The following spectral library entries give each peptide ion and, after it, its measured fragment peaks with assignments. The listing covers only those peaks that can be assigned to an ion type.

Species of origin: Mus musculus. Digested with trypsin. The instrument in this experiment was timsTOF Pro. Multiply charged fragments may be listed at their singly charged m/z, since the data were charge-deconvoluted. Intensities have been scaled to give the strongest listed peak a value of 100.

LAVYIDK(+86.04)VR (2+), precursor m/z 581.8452
263.140	3	internal VY
284.197	11	b3
376.224	1	internal VYI
419.264	8	a4
447.261	8	b4
488.320	6	y3
532.351	3	a5
560.344	5	b5
603.345	42	y4
675.369	3	b6
716.431	72	y5
861.483	5	y6-H2O
879.494	100	y6
889.505	2	b7
978.563	71	y7
988.573	1	b8
1049.601	17	y8
1162.684	37	p
Reliability: 90%

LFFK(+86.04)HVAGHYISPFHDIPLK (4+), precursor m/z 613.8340
357.246	3	y3
470.332	2	y4
585.355	1	y5
682.363	1	y17(3+)
759.411	1	b5
780.411	2	y19(3+)
841.476	2	b6-NH3
847.452	1	y15(2+)
966.544	2	y8
1053.579	2	y9
1123.600	2	b9
1166.649	1	y10
1286.666	3	b10
1329.721	3	y11
1486.764	2	b12
1523.796	2	y13
1583.818	1	b13
1594.833	1	y14
1830.966	5	y16
2192.152	26	y18
2339.224	6	y19
2452.317	100	p
Reliability: 85%

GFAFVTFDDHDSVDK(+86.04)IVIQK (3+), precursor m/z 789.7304
276.132	7	b3
423.200	7	b4
487.320	1	y4
522.267	11	b5
600.407	2	y5
623.315	6	b6
698.024	2	y17(3+)
741.889	1	y12(2+)
814.546	2	y6
929.567	2	y7
1115.659	1	y9
1438.623	1	b13
1553.653	1	b14
1744.873	13	y14
1845.920	47	y15
1880.866	2	b16
1944.985	41	y16
1979.932	3	b17
2092.053	36	y17
2163.092	33	y18
2367.186	100	p
Reliability: 90%

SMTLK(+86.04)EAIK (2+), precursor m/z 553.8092
302.119	2	b3-H2O
320.129	3	b3
331.234	2	y3
405.219	1	a4
415.206	4	b4-H2O
415.220	5	internal K(+86.04)EA
433.209	2	b4
435.769	3	y7-H2O(2+)
444.774	10	y7(2+)
460.276	4	y4
629.338	2	b5-H2O
647.336	2	b5
674.408	42	y5
769.477	1	y6-H2O
776.392	1	b6
787.492	36	y6
829.406	2	b7-H2O
847.422	2	b7
888.540	100	y7
943.488	2	b8-NH3
960.513	8	b8
1001.579	4	y8-H2O
1019.574	6	y8
1106.612	57	p
Reliability: 90%

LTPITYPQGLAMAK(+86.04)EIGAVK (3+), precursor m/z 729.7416
317.218	10	y3
374.242	12	y4
415.755	6	y7(2+)
475.253	4	internal PITY
487.327	15	y5
526.322	9	b5
616.365	38	y6
637.370	6	y12(2+)
689.388	24	b6
741.401	4	y14-NH3(2+)
830.498	65	y7
901.535	97	y8
971.516	14	b9
978.546	5	y18-NH3(2+)
1032.577	67	y9
1084.599	5	b10
1103.613	50	y10
1155.636	18	b11
1273.710	9	y12
1498.831	62	y14
1661.896	13	y15
1762.950	10	y16
1871.001	6	b17
1973.083	100	y18
Reliability: 90%